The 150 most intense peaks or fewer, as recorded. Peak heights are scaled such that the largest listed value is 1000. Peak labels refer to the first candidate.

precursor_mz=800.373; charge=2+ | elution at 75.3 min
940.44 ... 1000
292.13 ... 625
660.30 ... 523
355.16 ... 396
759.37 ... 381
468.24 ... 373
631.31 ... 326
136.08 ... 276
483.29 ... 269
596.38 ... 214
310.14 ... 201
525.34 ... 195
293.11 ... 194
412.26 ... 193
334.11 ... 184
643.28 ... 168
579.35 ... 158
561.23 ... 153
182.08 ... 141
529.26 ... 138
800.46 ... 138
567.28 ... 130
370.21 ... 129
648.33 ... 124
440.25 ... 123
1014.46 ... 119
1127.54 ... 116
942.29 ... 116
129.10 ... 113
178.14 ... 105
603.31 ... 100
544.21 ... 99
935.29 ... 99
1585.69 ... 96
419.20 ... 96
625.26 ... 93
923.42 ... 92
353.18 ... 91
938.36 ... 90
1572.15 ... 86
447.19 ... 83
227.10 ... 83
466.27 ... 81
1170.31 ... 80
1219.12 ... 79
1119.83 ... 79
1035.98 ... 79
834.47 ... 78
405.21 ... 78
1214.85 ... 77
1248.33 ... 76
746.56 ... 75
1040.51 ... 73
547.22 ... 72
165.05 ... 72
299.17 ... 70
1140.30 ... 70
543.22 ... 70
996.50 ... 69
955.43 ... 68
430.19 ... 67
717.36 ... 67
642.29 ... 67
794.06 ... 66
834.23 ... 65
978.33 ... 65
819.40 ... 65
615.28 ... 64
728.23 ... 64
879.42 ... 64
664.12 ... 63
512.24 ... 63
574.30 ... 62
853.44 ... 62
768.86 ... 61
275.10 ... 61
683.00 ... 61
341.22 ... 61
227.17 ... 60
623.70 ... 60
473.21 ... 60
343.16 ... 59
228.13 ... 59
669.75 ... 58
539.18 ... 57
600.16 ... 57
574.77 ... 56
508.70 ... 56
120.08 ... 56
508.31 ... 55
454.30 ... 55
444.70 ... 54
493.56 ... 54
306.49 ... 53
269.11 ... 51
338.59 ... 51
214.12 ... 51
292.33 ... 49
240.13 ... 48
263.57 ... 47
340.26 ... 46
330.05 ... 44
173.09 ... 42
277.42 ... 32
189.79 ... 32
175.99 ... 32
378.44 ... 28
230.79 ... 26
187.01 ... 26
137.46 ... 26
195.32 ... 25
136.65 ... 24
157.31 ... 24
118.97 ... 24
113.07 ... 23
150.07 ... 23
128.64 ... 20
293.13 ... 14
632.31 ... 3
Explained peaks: 182.08: y1, 310.14: y2, 473.21: y3, 940.44: y7, 334.11: b3, 447.19: b4, 561.23: b5, 660.30: b6, 1014.46: b9, 1127.54: b10, 292.13: y2-H2O, 293.11: y2-NH3, 923.42: y7-NH3, 543.22: b5-H2O, 544.21: b5-NH3, 642.29: b6-H2O, 643.28: b6-NH3, 419.20: a4, 632.31: a6, 343.16: internal DLN, 355.16: internal PEQ, 405.21: internal QLY, 430.19: internal SDLN, 468.24: internal PEQL, 631.31: internal PEQLY, 759.37: internal PEQLYQ, 136.08: imm(Y), 293.13: y2-H2O iso1
Peptide: MSDLNVPEQLYQY
Confidence in the match: 0.99
Cleavages seen: 8 of 12
Protein: Anaphase-promoting complex subunit 1 (ANAPC1, Q9H1A4)
Protein's organism: Homo sapiens
Neutral mass: 1598.731 Da

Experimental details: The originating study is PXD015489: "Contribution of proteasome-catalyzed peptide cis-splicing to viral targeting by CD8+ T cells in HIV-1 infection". organism=Homo sapiens. The sample: strain: C8166; material: T cell line cells; treatment: uninfected; extract: HLA class I-bound peptides (W6/32 immunoprecipitation). The workflow contained no protease digestion step. Spectra from Orbitrap Fusion Lumos.